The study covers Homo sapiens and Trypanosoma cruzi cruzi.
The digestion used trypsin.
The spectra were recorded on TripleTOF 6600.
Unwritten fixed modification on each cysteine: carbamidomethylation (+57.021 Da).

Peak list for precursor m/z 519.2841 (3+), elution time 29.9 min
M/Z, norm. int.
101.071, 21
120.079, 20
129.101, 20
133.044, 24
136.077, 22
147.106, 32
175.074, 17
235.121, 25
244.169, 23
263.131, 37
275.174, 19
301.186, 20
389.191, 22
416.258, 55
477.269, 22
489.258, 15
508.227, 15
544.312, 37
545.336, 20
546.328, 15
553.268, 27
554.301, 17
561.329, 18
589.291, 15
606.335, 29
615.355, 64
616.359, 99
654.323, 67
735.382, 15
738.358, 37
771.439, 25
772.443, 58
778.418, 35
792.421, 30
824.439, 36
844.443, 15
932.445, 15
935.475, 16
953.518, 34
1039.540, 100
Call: AAQGLLACGVAQGALR 90%
Mods: only the fixed ones; Backbone bonds with an ion: 4 of 15; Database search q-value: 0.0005; Protein's organism: Homo sapiens; Order not shown by the fragments: A1-C8, G9-V10, G13-R16
Interpreted peaks:
- y4, 416.258
- y5, 544.312
- y6, 615.355
- y8, 771.439
- y12-NH3++, 606.335
- precursor++, 778.418
- imm(Q), 101.071
- imm(C(cam)), 133.044